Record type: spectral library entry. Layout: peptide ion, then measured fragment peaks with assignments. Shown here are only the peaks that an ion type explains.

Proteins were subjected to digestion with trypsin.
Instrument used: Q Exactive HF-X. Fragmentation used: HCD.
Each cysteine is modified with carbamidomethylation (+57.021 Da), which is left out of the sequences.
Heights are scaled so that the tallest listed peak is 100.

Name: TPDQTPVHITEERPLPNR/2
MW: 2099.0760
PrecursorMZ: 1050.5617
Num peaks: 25
175.12 11 y1
386.22 5 y3
543.25 4 b5
596.36 12 y5
681.38 2 y11(2+)
739.37 3 b7
752.46 12 y6
779.44 13 y13(2+)
829.96 5 y14(2+)
864.48 3 y7-NH3
881.51 14 y7
884.99 6 y15-H2O(2+)
885.48 22 y15-NH3(2+)
893.99 100 y15(2+)
943.00 17 y16-NH3(2+)
951.51 69 y16(2+)
989.51 4 b9
1000.04 3 y17(2+)
1041.56 47 precursor-H2O(2+)
1042.05 85 precursor-NH3(2+)
1094.58 2 y9-NH3
1111.59 3 y9
1219.61 9 b11
1348.67 8 b12
1504.76 4 b13
Assignment confidence: 0.99

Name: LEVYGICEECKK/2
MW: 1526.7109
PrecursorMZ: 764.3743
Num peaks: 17
129.10 13 y1-H2O
130.09 7 y1-NH3
136.08 9 immonium Y
147.11 15 y1
215.14 29 a2
243.14 100 b2
342.21 33 b3
435.24 8 y3
512.24 9 y8(2+)
593.77 26 y9(2+)
643.30 32 y10(2+)
707.83 10 y11(2+)
755.36 6 precursor-H2O(2+)
853.37 25 y6
1023.47 50 y8
1186.54 39 y9
1285.61 16 y10
Assignment confidence: 0.99